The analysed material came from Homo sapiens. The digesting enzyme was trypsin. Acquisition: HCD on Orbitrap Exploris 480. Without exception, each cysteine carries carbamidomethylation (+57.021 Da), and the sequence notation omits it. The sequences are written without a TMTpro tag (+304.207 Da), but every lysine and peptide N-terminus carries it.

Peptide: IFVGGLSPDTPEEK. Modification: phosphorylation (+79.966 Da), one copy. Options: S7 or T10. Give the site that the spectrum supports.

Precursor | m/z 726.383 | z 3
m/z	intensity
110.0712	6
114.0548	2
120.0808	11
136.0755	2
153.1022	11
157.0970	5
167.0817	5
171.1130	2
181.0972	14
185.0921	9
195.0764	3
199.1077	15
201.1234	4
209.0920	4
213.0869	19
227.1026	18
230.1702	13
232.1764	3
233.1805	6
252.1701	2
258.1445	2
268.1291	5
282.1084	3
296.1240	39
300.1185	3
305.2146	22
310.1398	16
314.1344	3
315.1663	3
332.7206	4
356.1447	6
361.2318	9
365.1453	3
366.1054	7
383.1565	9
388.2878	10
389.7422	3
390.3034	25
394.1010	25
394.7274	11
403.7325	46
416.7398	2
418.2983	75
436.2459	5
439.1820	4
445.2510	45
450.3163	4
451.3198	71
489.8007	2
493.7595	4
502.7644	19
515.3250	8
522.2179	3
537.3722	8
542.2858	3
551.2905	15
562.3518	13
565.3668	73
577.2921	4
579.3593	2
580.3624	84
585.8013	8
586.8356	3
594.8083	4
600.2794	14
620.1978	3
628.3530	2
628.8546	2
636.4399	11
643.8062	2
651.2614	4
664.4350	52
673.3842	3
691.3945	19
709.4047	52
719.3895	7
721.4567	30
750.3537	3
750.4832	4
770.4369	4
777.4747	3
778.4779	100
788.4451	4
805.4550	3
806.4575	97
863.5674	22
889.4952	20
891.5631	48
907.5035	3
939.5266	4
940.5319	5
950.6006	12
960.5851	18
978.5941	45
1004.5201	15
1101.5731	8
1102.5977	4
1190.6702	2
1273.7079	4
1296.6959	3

With the modification on T10 there is a fit to y7²⁺ at 600.2794, b7 at 978.5941 and b9 at 1190.6702; with it on S7 there is not. T10 is the modified position, so the peptide reads IFVGGLSPDT(ph)PEEK.

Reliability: very strong
Peak identities:
| m/z | ion |
|---|---|
| 120.0808 | F immonium |
| 157.0970 | internal-VG |
| 167.0817 | internal-SP-H2O |
| 171.1130 | internal-GL |
| 185.0921 | internal-SP |
| 199.1077 | internal-PE-CO |
| 201.1234 | internal-LS |
| 209.0920 | internal-PE-H2O |
| 213.0869 | internal-PD |
| 227.1026 | internal-PE |
| 258.1445 | internal-GLS |
| 282.1084 | internal-SPD-H2O |
| 300.1185 | internal-SPD |
| 305.2146 | cleaved tag |
| 315.1663 | internal-GGLS |
| 356.1447 | internal-PEE |
| 390.3034 | a1 |
| 394.1010 | internal-PDT(ph) |
| 394.7274 | y4-H2O²⁺ |
| 403.7325 | y4²⁺ |
| 418.2983 | b1 |
| 445.2510 | y5-H3PO4²⁺ |
| 451.3198 | y1 |
| 502.7644 | y6-H3PO4²⁺ |
| 537.3722 | a2 |
| 551.2905 | y7-H3PO4²⁺ |
| 562.3518 | y2-H2O |
| 565.3668 | b2 |
| 580.3624 | y2 |
| 594.8083 | y8-H3PO4²⁺ |
| 600.2794 | y7²⁺ |
| 620.1978 | internal-PDT(ph)PE |
| 636.4399 | a3 |
| 664.4350 | b3 |
| 691.3945 | y3-H2O |
| 709.4047 | y3 |
| 721.4567 | b4 |
| 750.4832 | a5 |
| 778.4779 | b5 |
| 788.4451 | y4-H2O |
| 806.4575 | y4 |
| 863.5674 | a6 |
| 889.4952 | y5-H3PO4 |
| 891.5631 | b6 |
| 950.6006 | a7 |
| 960.5851 | b7-H2O |
| 978.5941 | b7 |
| 1004.5201 | y6-H3PO4 |
| 1101.5731 | y7-H3PO4 |
| 1190.6702 | b9 |
| 1273.7079 | b10-H3PO4 |